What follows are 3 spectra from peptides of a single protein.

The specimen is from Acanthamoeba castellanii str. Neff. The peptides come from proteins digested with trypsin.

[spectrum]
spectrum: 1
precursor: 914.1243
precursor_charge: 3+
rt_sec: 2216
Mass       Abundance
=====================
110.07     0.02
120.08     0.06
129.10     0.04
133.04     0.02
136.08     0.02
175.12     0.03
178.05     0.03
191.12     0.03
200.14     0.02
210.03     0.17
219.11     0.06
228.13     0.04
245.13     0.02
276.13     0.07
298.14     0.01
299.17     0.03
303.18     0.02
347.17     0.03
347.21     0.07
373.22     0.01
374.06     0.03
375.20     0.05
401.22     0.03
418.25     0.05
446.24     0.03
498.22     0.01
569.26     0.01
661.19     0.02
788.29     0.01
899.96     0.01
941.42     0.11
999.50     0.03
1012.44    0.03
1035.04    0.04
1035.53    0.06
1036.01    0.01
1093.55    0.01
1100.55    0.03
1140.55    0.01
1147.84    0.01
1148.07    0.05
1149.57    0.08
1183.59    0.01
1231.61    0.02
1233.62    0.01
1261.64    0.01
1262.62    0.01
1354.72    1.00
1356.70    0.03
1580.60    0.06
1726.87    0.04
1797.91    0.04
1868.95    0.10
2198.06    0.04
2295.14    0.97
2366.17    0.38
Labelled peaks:
imm(F)	120.08
y1	175.12
a2	191.12
b2	219.11
internal AGV	228.13
b3	276.13
internal APE	298.14
internal AGVA	299.17
y2	303.18
a4	347.21
b4	375.20
a5	418.25
b5	446.24
internal PEAEA	498.22
internal PEAEAA	569.26
y18^2	999.50
y19^2	1035.04
y21^2	1148.07
y22^2	1183.59
y24^2	1261.64
y11	1354.72
y15	1726.87
y16	1797.91
y17	1868.95
y20	2198.06
y21	2295.14
y22	2366.17
Interpretation: FAGVAPEAEAAGLSDPRDIAAWLEQR, secure

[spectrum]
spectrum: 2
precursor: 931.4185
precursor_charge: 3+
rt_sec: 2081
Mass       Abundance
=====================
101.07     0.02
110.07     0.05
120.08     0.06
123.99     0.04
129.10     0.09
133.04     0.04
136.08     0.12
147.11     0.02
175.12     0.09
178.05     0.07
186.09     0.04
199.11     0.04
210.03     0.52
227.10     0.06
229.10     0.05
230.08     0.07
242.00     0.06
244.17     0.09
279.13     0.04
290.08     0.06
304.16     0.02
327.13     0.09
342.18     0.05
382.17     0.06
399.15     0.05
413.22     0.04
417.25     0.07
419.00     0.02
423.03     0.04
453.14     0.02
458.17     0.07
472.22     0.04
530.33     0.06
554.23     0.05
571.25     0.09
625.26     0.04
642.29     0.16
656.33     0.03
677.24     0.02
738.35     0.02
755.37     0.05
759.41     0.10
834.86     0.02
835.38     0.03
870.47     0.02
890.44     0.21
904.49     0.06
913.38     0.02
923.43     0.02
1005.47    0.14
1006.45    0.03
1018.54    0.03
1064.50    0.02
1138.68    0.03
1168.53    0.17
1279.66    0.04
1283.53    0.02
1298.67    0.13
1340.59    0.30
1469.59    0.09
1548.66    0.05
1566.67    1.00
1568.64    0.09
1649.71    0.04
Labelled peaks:
imm(Q)	101.07
imm(Y)	136.08
y1	175.12
internal GQ	186.09
internal TP	199.11
internal PE	227.10
internal PM	229.10
b2	230.08
y2	304.16
b3	327.13
internal PML	342.18
internal PEGD	399.15
internal PMLA	413.22
y3	417.25
b4	458.17
y4	530.33
b5-NH3	554.23
b5	571.25
b6-NH3	625.26
b6	642.29
internal PEGDYD	677.24
b7-NH3	738.35
b7	755.37
y6	759.41
y7	890.44
b9-NH3	923.43
y8	1005.47
y9	1168.53
y10	1283.53
y11	1340.59
y13-H2O	1548.66
y13	1566.67
y14-H2O	1649.71
Interpretation: DNPMLALGQANTPEGDYDMNDILER, secure

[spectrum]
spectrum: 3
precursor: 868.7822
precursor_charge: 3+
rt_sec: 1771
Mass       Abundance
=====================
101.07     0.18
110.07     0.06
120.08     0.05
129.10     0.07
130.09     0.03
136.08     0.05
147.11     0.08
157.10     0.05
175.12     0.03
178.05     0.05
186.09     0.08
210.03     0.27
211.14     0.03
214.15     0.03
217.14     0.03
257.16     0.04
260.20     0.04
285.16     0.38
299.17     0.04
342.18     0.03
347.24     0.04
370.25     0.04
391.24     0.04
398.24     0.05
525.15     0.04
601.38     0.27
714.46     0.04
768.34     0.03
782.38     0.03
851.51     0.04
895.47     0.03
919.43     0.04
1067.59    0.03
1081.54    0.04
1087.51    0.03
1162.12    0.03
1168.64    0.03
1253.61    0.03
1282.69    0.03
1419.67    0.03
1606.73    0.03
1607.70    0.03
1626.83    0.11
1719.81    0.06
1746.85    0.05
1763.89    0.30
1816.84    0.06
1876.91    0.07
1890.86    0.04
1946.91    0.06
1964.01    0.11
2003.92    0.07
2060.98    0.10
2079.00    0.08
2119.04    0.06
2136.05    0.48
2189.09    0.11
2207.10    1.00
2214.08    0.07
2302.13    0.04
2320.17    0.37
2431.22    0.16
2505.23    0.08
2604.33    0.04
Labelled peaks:
imm(Q)	101.07
imm(H)	110.07
a2	129.10
y1-NH3	130.09
y1	147.11
b2	157.10
internal GQ	186.09
internal LP	211.14
a3	257.16
y2	260.20
b3	285.16
internal GQI	299.17
internal PLM	342.18
a4	370.25
y3	391.24
b4	398.24
y5	601.38
y6	714.46
y7	851.51
y9	1067.59
y10	1168.64
y11	1282.69
b14-NH3	1419.67
y14	1626.83
y15-NH3	1746.85
y15	1763.89
b18	1890.86
y17	1964.01
y18	2079.00
y19-NH3	2119.04
y19	2136.05
y20-H2O	2189.09
y20	2207.10
b21	2214.08
y21	2320.17
y22-NH3	2431.22
y23	2505.23
prec	2604.33
Interpretation: VGQIAGDSIHGTWNTSEHLPLMIK, secure

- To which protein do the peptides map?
  NADbinding domain 4 domain containing protein (ACA1_115880, L8H4L6).

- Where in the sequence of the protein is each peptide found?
  DNPMLALGQANTPEGDYDMNDILER (359-383), FAGVAPEAEAAGLSDPRDIAAWLEQR (494-519), VGQIAGDSIHGTWNTSEHLPLMIK (844-867).

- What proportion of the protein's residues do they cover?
  Coverage: 75 of 1036 residues, 7%.